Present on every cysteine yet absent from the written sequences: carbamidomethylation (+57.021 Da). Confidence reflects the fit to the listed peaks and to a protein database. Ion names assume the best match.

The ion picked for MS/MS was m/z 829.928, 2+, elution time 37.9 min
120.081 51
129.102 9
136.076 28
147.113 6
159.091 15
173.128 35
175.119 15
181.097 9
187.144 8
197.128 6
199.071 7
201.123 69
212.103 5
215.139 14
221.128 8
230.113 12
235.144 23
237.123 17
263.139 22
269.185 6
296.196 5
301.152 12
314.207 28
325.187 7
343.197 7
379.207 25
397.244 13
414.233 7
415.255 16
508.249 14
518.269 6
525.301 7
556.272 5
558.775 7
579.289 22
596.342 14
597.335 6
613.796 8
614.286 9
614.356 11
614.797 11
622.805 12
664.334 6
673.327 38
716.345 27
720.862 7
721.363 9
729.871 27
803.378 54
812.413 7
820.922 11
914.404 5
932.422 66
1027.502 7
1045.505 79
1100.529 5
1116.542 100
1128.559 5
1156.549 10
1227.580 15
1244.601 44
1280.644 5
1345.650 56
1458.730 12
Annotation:
175.119 y(1) +R
379.207 y(3) +GF
508.249 y(4) +E
579.289 y(5) +A
716.345 y(6) +H
803.378 y(7) +S
932.422 y(8) +E
1045.505 y(9) +L
1116.542 y(10) +A
558.775 y(10)^2
1244.601 y(11) +Q
622.805 y(11)^2
1345.650 y(12) +T
673.327 y(12)^2
1458.730 y(13) +L
729.871 y(13)^2
201.123 b(2) +SL
314.207 b(3) +L
415.255 b(4) +T
614.356 b(6) +QA
1280.644 b(12)
914.404 y(8)-H2O
1027.502 y(9)-H2O
1227.580 y(11)-NH3
613.796 y(11)-H2O^2
614.286 y(11)-NH3^2
720.862 y(13)-H2O^2
721.363 y(13)-NH3^2
296.196 b(3)-H2O
397.244 b(4)-H2O
525.301 b(5)-H2O
596.342 b(6)-H2O
173.128 a(2)
820.922 p-H2O^2
187.144 int. LT-CO
197.128 int. LT-H2O
212.103 int. TQ-H2O
215.139 int. LT
230.113 int. TQ
301.152 int. TQA
325.187 int. LTQ-H2O
343.197 int. LTQ
414.233 int. LTQA
120.081 immonium F
Best match: SLLTQALESHAEGFR
Posterior probability: 99%
Lower-ranked matches: none
Mods: none
Molecular formula: C72H115N21O24
Calculated monoisotopic mass: 1657.8424 Da
Protein: Mannosyl-oligosaccharide glucosidase (MOGS, Q13724)
Position in protein: 355-369
Protein's organism: Homo sapiens
Measured neutral mass: 1657.841 Da
Order not fixed by the main ion series: S1-L2, G13-F14

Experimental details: Taxon: Homo sapiens. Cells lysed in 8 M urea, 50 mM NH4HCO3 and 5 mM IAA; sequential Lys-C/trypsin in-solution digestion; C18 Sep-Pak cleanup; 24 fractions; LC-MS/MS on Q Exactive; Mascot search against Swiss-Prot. The sample: run type: fraction series; strain: Hep3B; material: cells; health: hepatocellular carcinoma; method: Q Exactive, data-dependent LC-MS/MS; fraction: fraction 10. Fragmented by HCD.